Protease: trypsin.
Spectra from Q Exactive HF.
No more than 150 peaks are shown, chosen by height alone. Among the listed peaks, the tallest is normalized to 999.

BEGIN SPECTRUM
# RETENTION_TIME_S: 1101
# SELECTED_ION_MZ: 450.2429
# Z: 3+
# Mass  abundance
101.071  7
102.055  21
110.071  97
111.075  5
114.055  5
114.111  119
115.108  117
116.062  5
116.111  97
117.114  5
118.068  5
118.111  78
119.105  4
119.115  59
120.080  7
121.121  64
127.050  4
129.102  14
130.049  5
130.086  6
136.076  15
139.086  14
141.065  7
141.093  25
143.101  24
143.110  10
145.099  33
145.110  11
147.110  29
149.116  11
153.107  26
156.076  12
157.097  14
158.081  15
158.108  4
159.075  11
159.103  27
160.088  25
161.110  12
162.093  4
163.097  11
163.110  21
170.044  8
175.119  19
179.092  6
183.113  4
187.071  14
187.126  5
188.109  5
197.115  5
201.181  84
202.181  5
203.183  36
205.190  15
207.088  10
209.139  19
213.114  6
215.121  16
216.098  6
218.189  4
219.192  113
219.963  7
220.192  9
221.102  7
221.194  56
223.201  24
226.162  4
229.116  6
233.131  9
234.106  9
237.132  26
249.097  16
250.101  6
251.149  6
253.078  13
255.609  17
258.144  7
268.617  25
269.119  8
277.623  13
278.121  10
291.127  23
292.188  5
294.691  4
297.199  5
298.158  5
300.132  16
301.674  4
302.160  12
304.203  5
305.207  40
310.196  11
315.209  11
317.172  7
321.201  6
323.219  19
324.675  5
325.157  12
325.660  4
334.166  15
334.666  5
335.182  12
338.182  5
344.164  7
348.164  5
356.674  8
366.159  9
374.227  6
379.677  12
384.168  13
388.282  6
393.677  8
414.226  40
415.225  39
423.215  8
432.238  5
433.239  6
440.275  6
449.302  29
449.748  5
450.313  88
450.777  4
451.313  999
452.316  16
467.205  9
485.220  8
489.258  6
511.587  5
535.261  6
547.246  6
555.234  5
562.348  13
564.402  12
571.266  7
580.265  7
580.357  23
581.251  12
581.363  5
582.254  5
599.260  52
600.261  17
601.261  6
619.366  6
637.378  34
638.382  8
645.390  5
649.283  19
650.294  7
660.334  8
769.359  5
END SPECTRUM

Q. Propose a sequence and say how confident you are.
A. HVM(+15.99)TNLGEK(+304.21)
Certainty: high, 98%

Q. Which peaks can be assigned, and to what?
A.
102.055 → Imm-E
110.071 → Imm-H
111.075 → Imm-H 13C
114.111 → reporter
115.108 → reporter
116.111 → reporter
117.114 → reporter
118.111 → reporter
119.105 → reporter
119.115 → reporter
121.121 → reporter
209.139 → a2
226.162 → y1^2
234.106 → b4-18^2
237.132 → b2
291.127 → b5-18^2
300.132 → b5^2
348.164 → b6-17^2
356.674 → b6^2
366.159 → b3-18
384.168 → b3
467.205 → b4-18
485.220 → b4
535.261 → b5-64
562.348 → y2-18
571.266 → a5
580.357 → y2
581.251 → b5-18
581.363 → y2 13C
582.254 → b5-18 13C
599.260 → b5
600.261 → b5 13C
601.261 → b5 13C2
619.366 → y3-18
637.378 → y3
638.382 → y3 13C
769.359 → b7